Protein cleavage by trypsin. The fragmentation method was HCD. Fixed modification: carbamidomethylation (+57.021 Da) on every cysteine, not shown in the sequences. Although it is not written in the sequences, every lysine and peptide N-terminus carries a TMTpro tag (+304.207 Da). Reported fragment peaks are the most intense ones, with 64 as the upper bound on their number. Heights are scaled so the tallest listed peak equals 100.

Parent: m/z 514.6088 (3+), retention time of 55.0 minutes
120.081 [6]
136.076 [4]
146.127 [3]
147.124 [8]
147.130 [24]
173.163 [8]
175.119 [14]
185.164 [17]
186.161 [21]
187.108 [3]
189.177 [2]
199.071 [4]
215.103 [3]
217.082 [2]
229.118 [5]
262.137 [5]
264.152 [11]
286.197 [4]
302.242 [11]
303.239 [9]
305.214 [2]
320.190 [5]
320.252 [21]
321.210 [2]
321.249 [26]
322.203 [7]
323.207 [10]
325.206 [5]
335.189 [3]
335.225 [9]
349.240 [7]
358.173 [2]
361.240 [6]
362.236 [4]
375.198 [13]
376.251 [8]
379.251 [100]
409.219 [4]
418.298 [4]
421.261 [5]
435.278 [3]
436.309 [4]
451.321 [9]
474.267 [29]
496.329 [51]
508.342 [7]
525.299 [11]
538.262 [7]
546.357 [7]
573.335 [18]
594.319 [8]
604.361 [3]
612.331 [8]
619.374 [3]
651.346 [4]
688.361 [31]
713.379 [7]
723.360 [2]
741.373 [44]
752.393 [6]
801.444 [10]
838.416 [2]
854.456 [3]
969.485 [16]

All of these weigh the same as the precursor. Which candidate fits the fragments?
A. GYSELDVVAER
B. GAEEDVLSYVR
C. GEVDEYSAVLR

A = GYSELDVVAER. Matched b and y fragment ions: 12 for A, 2 for B and 2 for C.

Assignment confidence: 0.99
Interpreted peaks:
136.076,immonium Y
175.119,y1
305.214,cleaved tag
358.173,y3-NH3
362.236,b1
375.198,y3
474.267,y4
525.299,b2
573.335,y5
594.319,b3-H2O
612.331,b3
688.361,y6
713.379,a4
723.360,b4-H2O
741.373,b4
801.444,y7
854.456,b5
969.485,b6